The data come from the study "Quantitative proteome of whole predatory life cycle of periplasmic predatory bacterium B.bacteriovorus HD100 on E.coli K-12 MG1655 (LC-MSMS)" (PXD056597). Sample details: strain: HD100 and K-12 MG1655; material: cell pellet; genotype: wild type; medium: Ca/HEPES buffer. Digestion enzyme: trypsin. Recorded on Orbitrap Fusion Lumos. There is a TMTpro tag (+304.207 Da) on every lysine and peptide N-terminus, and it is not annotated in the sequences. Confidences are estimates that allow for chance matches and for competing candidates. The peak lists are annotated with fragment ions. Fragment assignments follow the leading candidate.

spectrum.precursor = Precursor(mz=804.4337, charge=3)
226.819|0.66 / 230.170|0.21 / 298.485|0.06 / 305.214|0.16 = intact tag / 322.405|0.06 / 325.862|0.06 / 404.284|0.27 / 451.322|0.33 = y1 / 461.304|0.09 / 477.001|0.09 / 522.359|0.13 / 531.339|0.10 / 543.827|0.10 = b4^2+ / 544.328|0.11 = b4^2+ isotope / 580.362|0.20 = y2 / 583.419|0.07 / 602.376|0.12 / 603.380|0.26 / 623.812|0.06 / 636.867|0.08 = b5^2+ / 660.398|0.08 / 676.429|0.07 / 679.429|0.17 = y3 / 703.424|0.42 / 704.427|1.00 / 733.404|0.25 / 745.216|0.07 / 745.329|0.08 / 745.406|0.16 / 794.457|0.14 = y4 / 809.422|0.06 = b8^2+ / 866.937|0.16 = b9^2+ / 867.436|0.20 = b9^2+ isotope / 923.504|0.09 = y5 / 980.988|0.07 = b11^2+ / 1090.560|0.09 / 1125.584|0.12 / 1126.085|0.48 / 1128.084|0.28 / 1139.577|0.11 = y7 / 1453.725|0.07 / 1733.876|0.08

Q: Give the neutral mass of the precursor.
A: 2410.279 Da, from (m/z − 1.00728) × 3.

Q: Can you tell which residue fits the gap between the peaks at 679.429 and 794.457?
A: The spacing of 115.028 matches aspartate (D), whose residue mass is 115.027.

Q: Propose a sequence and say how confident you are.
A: YKGEWSEEDVEK (firm, 99%)

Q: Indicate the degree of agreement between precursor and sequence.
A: A theoretical m/z of 804.4352 puts the error at -1.9 ppm.

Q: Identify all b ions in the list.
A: b4, b5, b8, b9 and b11.